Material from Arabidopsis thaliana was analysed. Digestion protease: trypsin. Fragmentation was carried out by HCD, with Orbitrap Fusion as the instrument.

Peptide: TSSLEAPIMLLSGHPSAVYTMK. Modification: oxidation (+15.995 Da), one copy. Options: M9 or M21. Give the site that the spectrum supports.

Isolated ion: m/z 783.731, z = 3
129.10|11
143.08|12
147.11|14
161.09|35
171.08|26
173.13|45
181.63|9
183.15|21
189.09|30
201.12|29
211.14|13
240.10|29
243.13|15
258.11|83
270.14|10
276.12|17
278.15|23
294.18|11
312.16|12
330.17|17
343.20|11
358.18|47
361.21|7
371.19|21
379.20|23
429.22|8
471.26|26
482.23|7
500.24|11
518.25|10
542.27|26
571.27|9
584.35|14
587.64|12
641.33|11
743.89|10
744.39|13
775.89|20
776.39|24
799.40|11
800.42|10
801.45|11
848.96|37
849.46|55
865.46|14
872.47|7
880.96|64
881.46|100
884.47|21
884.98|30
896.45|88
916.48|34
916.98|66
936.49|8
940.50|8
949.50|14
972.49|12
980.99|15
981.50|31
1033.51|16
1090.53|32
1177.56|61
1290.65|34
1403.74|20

The residue carrying it is M9: TSSLEAPIM(ox)LLSGHPSAVYTMK. Supporting ion data: y10 at 1090.53, y11 at 1177.56 and y12 at 1290.65. Fit: M9, not M21.

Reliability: very strong, 99%
Marked peaks: {"147.11": "y1", "278.15": "y2", "379.20": "y3", "542.27": "y4", "641.33": "y5", "799.40": "y7", "896.45": "y8", "1033.51": "y9", "1090.53": "y10", "1177.56": "y11", "1290.65": "y12", "1403.74": "y13", "880.96": "y16++", "916.48": "y17++", "980.99": "y18++", "189.09": "b2", "276.12": "b3", "518.25": "b5", "129.10": "y1-H2O", "848.96": "y16-CH4SO++", "884.47": "y17-CH4SO++", "972.49": "y18-NH3++", "171.08": "b2-H2O", "258.11": "b3-H2O", "371.19": "b4-H2O", "500.24": "b5-H2O", "571.27": "b6-H2O", "161.09": "a2", "173.13": "int(SL-CO)", "183.15": "int(PI-CO)", "201.12": "int(SL)", "211.14": "int(PI)", "243.13": "int(LE)", "312.16": "int(SLE-H2O)", "330.17": "int(SLE)", "358.18": "int(PIM(ox))", "429.22": "int(APIM(ox))", "471.26": "int(PIM(ox)L)", "584.35": "int(PIM(ox)LL)", "849.46": "y16-CH4SO++ M+1", "881.46": "y16++ M+1", "884.98": "y17-CH4SO++ M+1", "916.98": "y17++ M+1", "981.50": "y18++ M+1"}